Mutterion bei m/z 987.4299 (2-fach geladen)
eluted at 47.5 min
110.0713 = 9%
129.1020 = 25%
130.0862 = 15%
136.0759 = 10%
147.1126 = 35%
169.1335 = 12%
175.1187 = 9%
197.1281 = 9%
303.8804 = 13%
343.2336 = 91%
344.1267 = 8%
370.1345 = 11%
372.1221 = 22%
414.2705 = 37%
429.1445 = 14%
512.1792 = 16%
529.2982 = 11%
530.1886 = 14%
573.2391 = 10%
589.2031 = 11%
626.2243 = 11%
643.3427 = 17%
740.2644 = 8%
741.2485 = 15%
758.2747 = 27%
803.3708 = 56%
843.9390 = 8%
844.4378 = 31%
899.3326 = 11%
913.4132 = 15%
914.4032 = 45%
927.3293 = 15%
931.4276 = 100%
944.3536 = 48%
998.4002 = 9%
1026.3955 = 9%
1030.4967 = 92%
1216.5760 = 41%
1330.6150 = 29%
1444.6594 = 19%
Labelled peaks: 129.1020: y1-18 | 130.0862: y1-17 | 147.1126: y1 | 169.1335: int(PV-28) | 197.1281: int(PV) | 343.2336: y3 | 344.1267: a3 | 372.1221: b3 | 414.2705: y4 | 429.1445: b4 | 512.1792: b5-18 | 529.2982: y5 | 530.1886: b5 | 626.2243: b6-18 | 643.3427: y6 | 740.2644: b7-18 | 741.2485: b7-17 | 758.2747: b7 | 803.3708: y7 | 913.4132: y8-18 | 914.4032: y8-17 | 927.3293: b8-17 | 931.4276: y8 | 944.3536: b8 | 1026.3955: b9-17 | 1030.4967: y9 | 1216.5760: y10 | 1330.6150: y11 | 1444.6594: y12
Putative IDs:
  C[Pyro-carbamidomethyl]EVGTNNWVQC[Carbamidomethyl]NDAPVK, 70%
  none of these, 30%

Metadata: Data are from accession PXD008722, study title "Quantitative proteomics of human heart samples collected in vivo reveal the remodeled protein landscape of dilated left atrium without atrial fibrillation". Organism of origin: Homo sapiens. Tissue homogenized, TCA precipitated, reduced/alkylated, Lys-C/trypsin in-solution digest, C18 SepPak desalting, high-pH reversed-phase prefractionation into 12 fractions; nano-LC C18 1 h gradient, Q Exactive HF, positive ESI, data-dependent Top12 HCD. Sample conditions: material: right atrium biopsy; clinical group: mitral valve regurgitation; fraction: 1. Protein cleavage by trypsin. Precursor fragmentation: HCD.